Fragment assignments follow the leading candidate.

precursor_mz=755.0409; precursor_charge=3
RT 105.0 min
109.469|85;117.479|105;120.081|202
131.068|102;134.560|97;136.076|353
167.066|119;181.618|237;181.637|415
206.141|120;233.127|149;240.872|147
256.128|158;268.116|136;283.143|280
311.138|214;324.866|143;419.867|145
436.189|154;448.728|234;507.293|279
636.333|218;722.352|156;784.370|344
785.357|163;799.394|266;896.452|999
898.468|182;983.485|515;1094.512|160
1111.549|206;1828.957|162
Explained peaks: {"507.293": "y5", "636.333": "y6", "799.394": "y7", "896.452": "y8", "448.728": "y8^2+", "983.485": "y9", "1111.549": "y10", "311.138": "b2", "784.370": "b6", "1094.512": "y10-NH3", "283.143": "a2", "256.128": "int(GPT)", "120.081": "imm(F)", "136.076": "imm(Y)"}
Sequence: YFNVM[Oxidation]ILGPTQSPYEGGVFK
Estimated confidence: 90%
Precursor error: -1.0 ppm
Cleavages seen: 8 of 19
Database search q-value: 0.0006
Measured neutral mass: 2262.101 Da

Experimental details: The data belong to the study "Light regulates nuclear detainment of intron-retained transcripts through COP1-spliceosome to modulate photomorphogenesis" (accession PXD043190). The sample was sourced from Arabidopsis thaliana. Immunoprecipitation of tagged DCS proteins, on-bead Lys-C/trypsin digestion, StageTip cleanup; Easy-nLC 1200 with a 35 cm C18 column, 75 min gradient; Orbitrap Eclipse DDA with HCD fragmentation and ion-trap MS2. The digestion used trypsin. How were the ions fragmented? By HCD.